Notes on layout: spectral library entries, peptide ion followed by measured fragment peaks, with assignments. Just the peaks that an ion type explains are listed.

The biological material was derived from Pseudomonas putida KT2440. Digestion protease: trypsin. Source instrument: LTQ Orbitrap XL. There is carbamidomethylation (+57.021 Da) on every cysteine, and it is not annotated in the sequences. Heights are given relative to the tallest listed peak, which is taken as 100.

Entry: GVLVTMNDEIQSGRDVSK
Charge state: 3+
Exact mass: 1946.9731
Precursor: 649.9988
157.097 [27] b2
185.165 [31] internal VL-CO
213.160 [6] internal VL
234.145 [12] y2
270.180 [53] b3
674.326 [23] y12^2+
739.850 [27] y13^2+
748.393 [12] y7
781.862 [2] y14-NH3^2+
790.372 [100] y14^2+
839.904 [38] y15^2+
876.457 [15] y8
896.444 [16] y16^2+
989.531 [5] y9
Reliability: 99%